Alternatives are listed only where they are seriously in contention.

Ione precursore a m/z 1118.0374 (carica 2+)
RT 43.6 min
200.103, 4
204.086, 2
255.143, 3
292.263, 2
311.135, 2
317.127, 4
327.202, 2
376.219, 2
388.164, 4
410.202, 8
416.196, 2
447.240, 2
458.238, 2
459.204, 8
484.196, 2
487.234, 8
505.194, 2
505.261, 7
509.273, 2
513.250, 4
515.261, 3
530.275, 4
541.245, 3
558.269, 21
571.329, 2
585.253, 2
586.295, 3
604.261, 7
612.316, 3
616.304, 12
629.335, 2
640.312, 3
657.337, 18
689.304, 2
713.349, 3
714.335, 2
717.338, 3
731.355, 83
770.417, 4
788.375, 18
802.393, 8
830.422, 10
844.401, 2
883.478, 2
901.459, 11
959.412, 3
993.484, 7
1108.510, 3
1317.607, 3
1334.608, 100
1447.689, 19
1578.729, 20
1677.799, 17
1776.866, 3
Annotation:
376.219,y(3)+ +QTK
505.261,y(4)+ +E
731.355,y(6)+ +PE
830.422,y(7)+ +V
993.484,y(8)+ +Y
1108.510,y(9)+ +D
1334.608,y(11)+ +PE
1447.689,y(12)+ +I
1578.729,y(13)+ +M
1677.799,y(14)+ +V
1776.866,y(15)+ +V
200.103,b(3)+ +AAG
459.204,b(5)+ +MQ
558.269,b(6)+ +V
657.337,b(7)+ +V
788.375,b(8)+ +M
901.459,b(9)+ +I
713.349,y(6)-H2O+
714.335,y(6)-NH3+
541.245,b(6)-NH3+
640.312,b(7)-NH3+
530.275,a(6)+
317.127,int(GMQ)
327.202,int(QVV)
388.164,int(AGMQ)
416.196,int(GMQV)
505.194,int(PEDY)
585.253,int(PEEQT)
604.261,int(PEDYV)
Proposed sequence: AAGMQVVMIPEDYVPEEQTK (0.99)
Modifications: none; Monoisotopic mass: 2234.0599 Da; Mass error: +0.2 ppm; Explained intensity: 81%; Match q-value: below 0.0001; Protein match: Pseudouridine-5'-phosphatase (NEZAVI_LOCUS12553, A0A9P0HK33); Organism: Nezara viridula; Neutral mass: 2234.060 Da; Order taken from the database: A1-G3, M4-Q5, P10-E11, P15-E16, Q18-K20

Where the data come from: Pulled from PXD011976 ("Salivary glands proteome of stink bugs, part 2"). The origin of the sample is Nezara viridula. Conditions of this sample: material: salivary glands; sex and stage: mature female; extract: soluble protein extract, trypsin digest. Digestion protease: trypsin. These spectra were measured on Q Exactive Plus.